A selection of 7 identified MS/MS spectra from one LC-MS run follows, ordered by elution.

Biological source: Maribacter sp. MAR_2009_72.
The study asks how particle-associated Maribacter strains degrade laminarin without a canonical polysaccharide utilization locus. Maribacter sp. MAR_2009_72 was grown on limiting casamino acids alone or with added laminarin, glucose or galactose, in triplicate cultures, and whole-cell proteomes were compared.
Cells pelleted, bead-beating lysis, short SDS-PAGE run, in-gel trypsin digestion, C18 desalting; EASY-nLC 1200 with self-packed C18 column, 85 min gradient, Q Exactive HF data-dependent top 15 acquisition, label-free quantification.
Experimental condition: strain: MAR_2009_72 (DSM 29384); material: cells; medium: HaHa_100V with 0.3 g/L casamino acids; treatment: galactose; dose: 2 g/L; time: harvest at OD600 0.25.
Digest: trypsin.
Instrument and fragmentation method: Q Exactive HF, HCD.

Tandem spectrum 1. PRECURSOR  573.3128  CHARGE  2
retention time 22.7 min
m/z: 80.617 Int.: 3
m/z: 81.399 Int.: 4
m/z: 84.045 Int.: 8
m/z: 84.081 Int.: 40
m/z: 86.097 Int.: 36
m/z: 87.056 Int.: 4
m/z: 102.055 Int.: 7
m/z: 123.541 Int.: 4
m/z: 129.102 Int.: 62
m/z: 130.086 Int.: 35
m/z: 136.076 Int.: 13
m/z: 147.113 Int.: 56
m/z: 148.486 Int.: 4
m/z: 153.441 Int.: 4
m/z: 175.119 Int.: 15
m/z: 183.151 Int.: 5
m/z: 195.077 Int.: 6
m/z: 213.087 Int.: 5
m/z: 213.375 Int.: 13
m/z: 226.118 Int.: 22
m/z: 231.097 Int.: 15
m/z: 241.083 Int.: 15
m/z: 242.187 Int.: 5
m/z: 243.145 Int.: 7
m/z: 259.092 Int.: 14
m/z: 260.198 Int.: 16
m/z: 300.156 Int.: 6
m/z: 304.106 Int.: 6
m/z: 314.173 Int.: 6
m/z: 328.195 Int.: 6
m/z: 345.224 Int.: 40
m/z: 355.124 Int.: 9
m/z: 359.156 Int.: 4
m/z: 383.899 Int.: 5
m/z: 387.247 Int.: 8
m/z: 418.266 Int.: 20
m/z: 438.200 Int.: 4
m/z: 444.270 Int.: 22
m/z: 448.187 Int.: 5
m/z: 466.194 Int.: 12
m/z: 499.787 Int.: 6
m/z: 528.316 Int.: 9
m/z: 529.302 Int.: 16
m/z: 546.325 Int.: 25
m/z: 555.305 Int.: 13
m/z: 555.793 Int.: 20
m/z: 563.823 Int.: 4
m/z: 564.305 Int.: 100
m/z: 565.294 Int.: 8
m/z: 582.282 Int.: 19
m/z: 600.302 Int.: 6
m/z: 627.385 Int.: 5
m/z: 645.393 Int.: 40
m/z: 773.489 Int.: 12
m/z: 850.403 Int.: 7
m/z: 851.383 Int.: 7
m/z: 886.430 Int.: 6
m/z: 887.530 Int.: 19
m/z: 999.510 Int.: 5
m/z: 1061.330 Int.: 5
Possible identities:
#1 EENKVQGTIK [0.99]
Assigned peaks:
  84.045 imm E-H2O
  84.081 imm K-NH3
  86.097 imm L/I
  87.056 imm N
  102.055 a1
  129.102 y1-H2O
  130.086 y1-NH3
  147.113 y1
  231.097 a2
  241.083 b2-H2O
  242.187 y2-H2O
  243.145 int. NK
  259.092 b2
  260.198 y2
  355.124 b3-H2O
  387.247 y7^2
  418.266 y4
  444.270 y8^2
  499.787 y9-H2O^2
  528.316 y5-H2O
  529.302 y5-NH3
  546.325 y5
  564.305 parent-H2O^2
  582.282 b5-H2O
  600.302 b5
  627.385 y6-H2O
  645.393 y6
  773.489 y7
  886.430 b8
  887.530 y8
  999.510 b9

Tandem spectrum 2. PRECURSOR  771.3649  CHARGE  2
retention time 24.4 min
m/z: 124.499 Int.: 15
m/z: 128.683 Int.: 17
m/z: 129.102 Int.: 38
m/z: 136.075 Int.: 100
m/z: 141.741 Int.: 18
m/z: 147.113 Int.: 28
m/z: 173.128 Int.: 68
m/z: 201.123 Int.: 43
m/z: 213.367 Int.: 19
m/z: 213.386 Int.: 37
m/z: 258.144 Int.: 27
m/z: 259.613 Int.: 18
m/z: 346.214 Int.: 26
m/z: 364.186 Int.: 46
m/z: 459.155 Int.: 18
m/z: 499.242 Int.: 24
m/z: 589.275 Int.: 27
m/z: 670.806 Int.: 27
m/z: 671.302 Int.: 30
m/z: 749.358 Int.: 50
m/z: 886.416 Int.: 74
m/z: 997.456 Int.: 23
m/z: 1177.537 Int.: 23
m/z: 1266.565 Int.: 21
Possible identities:
#1 SLYYQHSMNAAQK isolated at M+1 [0.99]
Assigned peaks:
  129.102 y1-H2O
  136.075 imm Y
  147.113 y1
  173.128 a2
  201.123 b2
  258.144 y2-NH3
  346.214 y3
  364.186 b3
  589.275 y10^2
  670.806 y11^2
  671.302 y11^2 13C
  749.358 y7
  886.416 y8
  997.456 y9-NH3
  1177.537 y10
  1266.565 b11

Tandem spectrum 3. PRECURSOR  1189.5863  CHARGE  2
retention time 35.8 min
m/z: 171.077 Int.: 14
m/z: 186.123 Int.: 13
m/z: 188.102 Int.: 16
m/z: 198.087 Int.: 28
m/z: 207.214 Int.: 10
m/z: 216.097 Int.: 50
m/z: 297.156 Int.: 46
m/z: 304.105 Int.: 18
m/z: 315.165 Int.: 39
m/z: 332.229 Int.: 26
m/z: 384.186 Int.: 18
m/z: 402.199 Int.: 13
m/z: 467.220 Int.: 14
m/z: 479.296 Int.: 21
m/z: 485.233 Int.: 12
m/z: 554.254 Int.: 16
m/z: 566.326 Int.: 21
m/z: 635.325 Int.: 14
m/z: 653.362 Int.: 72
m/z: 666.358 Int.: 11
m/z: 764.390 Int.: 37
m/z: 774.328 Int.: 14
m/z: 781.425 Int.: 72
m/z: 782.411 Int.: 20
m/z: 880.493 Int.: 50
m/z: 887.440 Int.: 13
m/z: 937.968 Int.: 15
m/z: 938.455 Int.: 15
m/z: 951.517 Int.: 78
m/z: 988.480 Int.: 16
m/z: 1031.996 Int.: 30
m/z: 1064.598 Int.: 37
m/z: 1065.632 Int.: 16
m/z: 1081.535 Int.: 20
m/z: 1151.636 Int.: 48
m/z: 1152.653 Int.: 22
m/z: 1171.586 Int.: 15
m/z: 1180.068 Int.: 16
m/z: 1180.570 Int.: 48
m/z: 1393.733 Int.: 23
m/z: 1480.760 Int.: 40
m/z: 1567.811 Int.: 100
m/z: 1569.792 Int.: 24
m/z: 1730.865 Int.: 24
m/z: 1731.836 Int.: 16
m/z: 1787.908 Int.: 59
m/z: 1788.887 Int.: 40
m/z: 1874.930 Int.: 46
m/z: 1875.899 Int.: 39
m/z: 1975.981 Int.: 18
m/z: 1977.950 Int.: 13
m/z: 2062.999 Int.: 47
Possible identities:
#1 NTVSTSGYSSNQSLAVQSSFGKK isolated at M+1 [0.99]
Assigned peaks:
  186.123 int. GK
  188.102 a2
  198.087 b2-H2O
  216.097 b2
  297.156 b3-H2O
  315.165 b3
  332.229 y3
  384.186 b4-H2O
  402.199 b4
  479.296 y4
  485.233 b5-H2O
  566.326 y5
  653.362 y6
  764.390 y7-NH3
  781.425 y7
  880.493 y8
  937.968 y18^2
  951.517 y9
  988.480 y19^2
  1031.996 y20^2
  1064.598 y10
  1081.535 y21^2
  1151.636 y11
  1180.068 parent-H2O^2
  1180.570 parent-NH3^2
  1393.733 y13
  1480.760 y14
  1567.811 y15
  1730.865 y16
  1787.908 y17
  1874.930 y18
  1975.981 y19
  2062.999 y20

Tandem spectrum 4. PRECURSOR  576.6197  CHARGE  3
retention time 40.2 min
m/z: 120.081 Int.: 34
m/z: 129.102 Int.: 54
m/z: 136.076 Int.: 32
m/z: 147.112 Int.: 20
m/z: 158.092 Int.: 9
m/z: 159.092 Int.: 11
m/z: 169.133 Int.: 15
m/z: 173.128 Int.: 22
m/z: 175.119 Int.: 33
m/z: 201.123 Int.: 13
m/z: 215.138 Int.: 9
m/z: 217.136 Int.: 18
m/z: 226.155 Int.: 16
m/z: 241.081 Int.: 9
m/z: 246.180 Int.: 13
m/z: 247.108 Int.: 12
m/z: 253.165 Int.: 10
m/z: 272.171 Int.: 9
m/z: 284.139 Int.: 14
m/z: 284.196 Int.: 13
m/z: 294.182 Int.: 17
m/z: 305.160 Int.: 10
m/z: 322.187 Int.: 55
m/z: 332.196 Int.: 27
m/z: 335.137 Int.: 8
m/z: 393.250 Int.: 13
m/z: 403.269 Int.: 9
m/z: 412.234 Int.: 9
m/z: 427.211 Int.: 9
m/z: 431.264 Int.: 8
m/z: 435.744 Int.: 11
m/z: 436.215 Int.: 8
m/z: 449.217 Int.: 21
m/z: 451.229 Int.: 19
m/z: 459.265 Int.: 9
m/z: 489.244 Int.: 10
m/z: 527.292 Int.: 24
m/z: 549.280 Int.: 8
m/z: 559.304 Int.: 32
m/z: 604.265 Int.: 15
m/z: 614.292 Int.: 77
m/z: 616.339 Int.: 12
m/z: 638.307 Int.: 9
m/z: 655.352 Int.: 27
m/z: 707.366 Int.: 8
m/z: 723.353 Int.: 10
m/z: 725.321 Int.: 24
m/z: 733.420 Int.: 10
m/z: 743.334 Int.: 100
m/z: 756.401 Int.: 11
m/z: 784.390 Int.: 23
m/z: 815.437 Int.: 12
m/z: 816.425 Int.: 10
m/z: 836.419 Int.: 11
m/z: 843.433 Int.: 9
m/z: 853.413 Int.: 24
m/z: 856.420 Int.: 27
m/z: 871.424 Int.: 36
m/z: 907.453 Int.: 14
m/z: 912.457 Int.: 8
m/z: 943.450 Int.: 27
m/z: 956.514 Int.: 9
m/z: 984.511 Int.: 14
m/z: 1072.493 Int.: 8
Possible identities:
#1 LRQEQESLEYEFR isolated at M+1 [0.99]
Assigned peaks:
  120.081 imm F
  136.076 imm Y
  158.092 y1-NH3
  173.128 int. SL-CO
  175.119 y1
  201.123 int. SL
  253.165 b2-NH3
  305.160 y2-NH3
  322.187 y2
  427.211 b7-H2O^2
  436.215 b7^2
  451.229 y3
  527.292 b4
  614.292 y4
  655.352 b5
  725.321 y5-H2O
  743.334 y5
  756.401 a6
  784.390 b6
  843.433 a7
  853.413 b7-H2O
  856.420 y6
  871.424 b7
  943.450 y7
  956.514 a8
  984.511 b8
  1072.493 y8

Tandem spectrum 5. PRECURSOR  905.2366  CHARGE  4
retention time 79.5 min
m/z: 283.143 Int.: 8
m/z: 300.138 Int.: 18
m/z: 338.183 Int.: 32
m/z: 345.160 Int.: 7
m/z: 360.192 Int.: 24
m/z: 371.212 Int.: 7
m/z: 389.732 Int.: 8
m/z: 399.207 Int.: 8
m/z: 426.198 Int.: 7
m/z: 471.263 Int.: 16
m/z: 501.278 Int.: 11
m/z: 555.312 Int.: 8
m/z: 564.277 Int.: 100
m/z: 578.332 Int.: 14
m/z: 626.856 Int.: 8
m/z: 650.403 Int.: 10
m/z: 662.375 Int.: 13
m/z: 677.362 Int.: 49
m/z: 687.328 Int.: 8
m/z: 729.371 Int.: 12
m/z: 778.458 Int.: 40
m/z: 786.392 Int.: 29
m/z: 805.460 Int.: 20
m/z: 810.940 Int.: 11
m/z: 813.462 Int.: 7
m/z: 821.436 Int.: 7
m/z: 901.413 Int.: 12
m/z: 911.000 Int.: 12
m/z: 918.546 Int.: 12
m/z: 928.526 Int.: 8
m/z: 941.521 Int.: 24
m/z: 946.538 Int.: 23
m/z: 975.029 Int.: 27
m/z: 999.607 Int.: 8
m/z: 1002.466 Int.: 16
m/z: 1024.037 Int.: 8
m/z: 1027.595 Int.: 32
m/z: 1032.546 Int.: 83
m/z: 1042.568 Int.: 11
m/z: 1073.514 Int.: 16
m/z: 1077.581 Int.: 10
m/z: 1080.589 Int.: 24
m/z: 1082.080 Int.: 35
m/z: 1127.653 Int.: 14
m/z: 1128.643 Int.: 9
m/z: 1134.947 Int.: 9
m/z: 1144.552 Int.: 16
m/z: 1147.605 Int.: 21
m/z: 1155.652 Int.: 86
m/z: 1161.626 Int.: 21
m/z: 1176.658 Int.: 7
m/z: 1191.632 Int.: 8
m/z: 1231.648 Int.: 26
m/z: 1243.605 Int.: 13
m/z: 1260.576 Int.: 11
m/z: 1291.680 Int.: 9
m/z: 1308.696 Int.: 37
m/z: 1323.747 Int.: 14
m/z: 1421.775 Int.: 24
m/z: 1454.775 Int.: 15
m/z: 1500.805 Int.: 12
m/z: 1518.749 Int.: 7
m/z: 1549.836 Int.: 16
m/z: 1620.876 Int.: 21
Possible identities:
#1 ITYPSRPLVQPAMVN[Deamidated]GASLAQLFENLKLPEYR isolated at M+1 [0.90]
Assigned peaks:
  300.138 int. PAM
  338.183 y2
  360.192 b3-H2O
  399.207 int. PAMV
  564.277 y4
  578.332 b10^2
  626.856 b11^2
  650.403 int. PSRPLV
  662.375 b12^2
  677.362 y5
  805.460 y6
  810.940 y13^2
  821.436 y22^3
  911.000 y15^2
  918.546 y7
  928.526 b8
  975.029 y17^2
  999.607 a9
  1024.037 y18-NH3^2
  1027.595 b9
  1032.546 y18^2
  1080.589 y29^3
  1082.080 y19^2
  1127.653 a10
  1134.947 y30^3
  1147.605 y20^2
  1155.652 b10
  1161.626 y9
  1231.648 y22^2
  1291.680 y10-NH3
  1308.696 y10
  1323.747 b12
  1421.775 y11
  1454.775 b13
  1549.836 y12
  1620.876 y13

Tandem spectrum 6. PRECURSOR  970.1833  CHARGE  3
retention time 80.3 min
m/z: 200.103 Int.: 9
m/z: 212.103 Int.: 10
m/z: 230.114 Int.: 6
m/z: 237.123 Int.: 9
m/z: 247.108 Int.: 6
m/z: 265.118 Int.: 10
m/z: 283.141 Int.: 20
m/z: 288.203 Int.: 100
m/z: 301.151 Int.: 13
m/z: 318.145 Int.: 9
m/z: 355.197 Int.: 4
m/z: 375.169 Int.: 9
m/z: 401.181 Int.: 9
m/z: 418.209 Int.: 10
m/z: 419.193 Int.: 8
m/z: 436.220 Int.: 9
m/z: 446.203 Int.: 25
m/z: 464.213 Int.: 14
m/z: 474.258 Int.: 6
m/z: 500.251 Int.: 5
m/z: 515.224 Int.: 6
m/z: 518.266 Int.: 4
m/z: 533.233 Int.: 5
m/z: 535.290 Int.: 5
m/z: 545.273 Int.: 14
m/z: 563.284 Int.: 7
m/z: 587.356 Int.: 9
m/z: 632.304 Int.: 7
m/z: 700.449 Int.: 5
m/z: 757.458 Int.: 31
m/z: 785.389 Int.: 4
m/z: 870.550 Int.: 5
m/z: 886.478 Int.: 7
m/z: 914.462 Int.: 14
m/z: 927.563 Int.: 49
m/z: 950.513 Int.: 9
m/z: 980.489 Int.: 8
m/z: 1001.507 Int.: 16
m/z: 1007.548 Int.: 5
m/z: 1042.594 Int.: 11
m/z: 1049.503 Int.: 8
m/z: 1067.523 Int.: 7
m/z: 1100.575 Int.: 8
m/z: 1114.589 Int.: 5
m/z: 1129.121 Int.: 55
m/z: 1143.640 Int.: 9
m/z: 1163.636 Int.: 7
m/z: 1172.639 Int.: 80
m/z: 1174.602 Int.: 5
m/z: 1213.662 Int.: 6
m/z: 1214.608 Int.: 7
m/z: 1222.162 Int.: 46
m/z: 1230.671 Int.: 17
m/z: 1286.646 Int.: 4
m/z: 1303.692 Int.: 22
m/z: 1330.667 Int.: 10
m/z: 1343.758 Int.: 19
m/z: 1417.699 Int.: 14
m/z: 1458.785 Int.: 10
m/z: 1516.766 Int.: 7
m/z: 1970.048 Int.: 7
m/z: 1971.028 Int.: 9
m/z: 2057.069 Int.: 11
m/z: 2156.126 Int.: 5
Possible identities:
#1 AGATYVSPFIGRLDDISTDGLGLIADIR isolated at M+2 [0.99]
Assigned peaks:
  200.103 b3
  212.103 int. GAT-H2O
  230.114 int. GAT
  237.123 int. TY-CO
  247.108 int. TY-H2O
  265.118 int. TY
  283.141 b4-H2O
  288.203 y2
  301.151 b4
  436.220 a5
  446.203 b5-H2O
  464.213 b5
  500.251 int. RLDD
  535.290 a6
  545.273 b6-H2O
  563.284 b6
  587.356 y5
  632.304 b7-H2O
  757.458 y7
  870.550 y8
  927.563 y9
  950.513 y18^2
  1042.594 y10
  1129.121 y21^2
  1143.640 y11
  1163.636 y22-H2O^2
  1172.639 y22^2
  1213.662 y12-NH3
  1222.162 y23^2
  1230.671 y12
  1303.692 y24^2
  1343.758 y13
  1458.785 y14

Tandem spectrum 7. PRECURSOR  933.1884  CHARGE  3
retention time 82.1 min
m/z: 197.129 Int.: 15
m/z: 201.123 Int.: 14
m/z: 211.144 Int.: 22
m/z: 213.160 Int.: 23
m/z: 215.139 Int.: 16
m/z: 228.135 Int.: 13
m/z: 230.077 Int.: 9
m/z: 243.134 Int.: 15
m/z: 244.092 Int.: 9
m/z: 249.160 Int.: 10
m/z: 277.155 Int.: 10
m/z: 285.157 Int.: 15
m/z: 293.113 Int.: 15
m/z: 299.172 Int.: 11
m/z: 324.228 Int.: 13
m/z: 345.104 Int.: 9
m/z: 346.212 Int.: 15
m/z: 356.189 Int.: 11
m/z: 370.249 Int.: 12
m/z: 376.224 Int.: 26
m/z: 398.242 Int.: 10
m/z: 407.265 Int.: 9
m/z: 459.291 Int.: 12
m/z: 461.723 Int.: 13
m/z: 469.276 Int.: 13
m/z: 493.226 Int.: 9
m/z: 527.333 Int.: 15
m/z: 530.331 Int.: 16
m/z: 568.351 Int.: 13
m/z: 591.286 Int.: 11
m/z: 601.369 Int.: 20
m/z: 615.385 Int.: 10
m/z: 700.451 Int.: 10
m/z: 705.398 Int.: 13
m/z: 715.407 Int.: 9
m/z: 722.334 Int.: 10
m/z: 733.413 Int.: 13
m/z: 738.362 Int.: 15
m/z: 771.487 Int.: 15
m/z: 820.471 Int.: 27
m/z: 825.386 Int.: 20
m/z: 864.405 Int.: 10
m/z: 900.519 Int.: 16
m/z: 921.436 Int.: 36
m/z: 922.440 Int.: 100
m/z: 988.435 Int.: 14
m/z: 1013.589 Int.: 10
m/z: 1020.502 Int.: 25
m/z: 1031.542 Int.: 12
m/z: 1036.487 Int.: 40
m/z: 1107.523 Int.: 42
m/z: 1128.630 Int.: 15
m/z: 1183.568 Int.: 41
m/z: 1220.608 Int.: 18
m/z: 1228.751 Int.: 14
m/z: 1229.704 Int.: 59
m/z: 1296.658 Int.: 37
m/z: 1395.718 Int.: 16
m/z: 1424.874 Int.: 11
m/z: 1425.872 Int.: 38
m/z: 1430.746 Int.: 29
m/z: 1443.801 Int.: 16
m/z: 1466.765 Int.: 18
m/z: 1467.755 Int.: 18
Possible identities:
#1 VIYIE[Methyl]TPSNPLLTITDLEAVAALAQK [0.85]
Assigned peaks:
  213.160 b2
  346.212 y3
  376.224 b3
  459.291 y4
  530.331 y5
  601.369 y6
  715.407 b6-H2O
  733.413 b6
  900.519 y9
  1013.589 y10
  1031.542 b9
  1128.630 y11
  1443.801 y14